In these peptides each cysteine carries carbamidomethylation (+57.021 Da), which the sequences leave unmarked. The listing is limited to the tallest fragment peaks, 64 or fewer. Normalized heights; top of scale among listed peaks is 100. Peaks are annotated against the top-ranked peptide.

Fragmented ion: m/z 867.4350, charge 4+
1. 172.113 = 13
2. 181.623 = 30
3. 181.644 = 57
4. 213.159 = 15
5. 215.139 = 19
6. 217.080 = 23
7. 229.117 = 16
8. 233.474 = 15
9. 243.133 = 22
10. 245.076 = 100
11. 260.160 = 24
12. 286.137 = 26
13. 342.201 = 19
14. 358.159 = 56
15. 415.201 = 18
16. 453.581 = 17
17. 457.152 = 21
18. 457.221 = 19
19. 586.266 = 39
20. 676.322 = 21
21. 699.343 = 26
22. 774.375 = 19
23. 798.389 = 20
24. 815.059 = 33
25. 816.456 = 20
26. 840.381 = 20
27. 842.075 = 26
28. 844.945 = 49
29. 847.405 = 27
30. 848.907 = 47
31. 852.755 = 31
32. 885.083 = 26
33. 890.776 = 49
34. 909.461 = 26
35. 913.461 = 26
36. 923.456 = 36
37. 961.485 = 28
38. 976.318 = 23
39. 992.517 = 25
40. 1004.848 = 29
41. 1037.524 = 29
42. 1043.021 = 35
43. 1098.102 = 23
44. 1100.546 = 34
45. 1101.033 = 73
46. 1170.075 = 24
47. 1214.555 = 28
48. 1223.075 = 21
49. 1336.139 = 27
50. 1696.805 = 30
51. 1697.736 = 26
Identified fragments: [(245.076, "b2"), (358.159, "b3"), (844.945, "y14++"), (586.266, "b5"), (923.456, "y24+++"), (1043.021, "y18++"), (1100.546, "y19++"), (852.755, "y22+++"), (913.461, "y15++"), (699.343, "b6"), (992.517, "y17++"), (217.080, "a2"), (342.201, "internal EIV"), (457.221, "b4")]
Best hit: DEIVEIVLNNQDTGTHPFHLHGHAFQTIQR (prob. 0.90)
PTMs: none; Chemical formula: C153H232N46O47; Calculated monoisotopic mass: 3465.7178 Da; Precursor error: -2.0 ppm; Intensity explained: 34%; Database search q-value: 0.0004; Protein's organism: Saccharomyces cerevisiae; Order not shown by the fragments: D1-E2, V7-L8, N9-Q11, G14-T15, P17-R30

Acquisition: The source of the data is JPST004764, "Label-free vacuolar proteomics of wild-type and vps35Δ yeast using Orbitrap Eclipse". Sample organism: Saccharomyces cerevisiae. Conditions of this sample: strain: BY4741; material: isolated vacuoles; genotype: vps35 deletion; time: stationary phase. Cleavage enzyme: trypsin. Measured on Orbitrap Eclipse (HCD).